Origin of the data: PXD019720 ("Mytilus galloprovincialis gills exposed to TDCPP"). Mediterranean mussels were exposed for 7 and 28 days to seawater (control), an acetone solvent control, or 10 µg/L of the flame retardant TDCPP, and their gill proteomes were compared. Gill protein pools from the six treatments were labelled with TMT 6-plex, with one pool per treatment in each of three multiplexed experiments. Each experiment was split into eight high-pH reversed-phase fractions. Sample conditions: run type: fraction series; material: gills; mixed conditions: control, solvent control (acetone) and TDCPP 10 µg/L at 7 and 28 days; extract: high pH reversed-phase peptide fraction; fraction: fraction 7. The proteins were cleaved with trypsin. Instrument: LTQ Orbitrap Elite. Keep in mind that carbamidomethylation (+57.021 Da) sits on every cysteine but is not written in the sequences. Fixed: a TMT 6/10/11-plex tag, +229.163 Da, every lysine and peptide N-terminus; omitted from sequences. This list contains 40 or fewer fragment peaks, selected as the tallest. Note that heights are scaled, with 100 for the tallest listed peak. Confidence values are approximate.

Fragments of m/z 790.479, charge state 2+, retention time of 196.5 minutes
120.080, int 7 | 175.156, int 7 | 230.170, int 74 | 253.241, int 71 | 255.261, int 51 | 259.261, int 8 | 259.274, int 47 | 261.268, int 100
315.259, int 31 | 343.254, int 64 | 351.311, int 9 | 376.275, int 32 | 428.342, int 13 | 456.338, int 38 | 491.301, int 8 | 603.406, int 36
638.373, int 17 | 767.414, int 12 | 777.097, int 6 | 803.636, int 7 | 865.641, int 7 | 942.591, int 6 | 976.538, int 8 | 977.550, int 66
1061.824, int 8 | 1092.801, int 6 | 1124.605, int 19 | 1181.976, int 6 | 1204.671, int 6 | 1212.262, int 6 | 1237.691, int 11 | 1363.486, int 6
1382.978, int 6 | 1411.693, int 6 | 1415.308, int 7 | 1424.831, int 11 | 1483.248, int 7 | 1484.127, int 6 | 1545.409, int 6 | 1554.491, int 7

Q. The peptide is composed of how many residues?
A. The peptide has 9 residues.

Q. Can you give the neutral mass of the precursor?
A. Computed: 1578.943 Da. Method: (m/z − 1.00728) × 2.

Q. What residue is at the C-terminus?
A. Lysine, K.

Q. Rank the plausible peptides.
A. IIFPLEFDK - confident

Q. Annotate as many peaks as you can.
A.
- 230.170: tag ion
- 977.550: y6
- 343.254: b1
- 456.338: b2
- 603.406: b3
- 376.275: y1
- 315.259: a1
- 1124.605: y7
- 638.373: y3
- 428.342: a2
- 767.414: y4
- 1237.691: y8
- 491.301: y2
- 120.080: imm. F
- 942.591: b6
- 1204.671: b8

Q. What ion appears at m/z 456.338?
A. Ion b2 is the peak at m/z 456.338: the first 2 residues (II), charge 1+.

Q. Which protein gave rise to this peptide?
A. Switch-associated protein 70 (MGAL_10B036835, A0A8B6D610), residues 655 to 663; it is shared, with other genes numbering 1.

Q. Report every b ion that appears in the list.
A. b1, b2, b3, b6 and b8.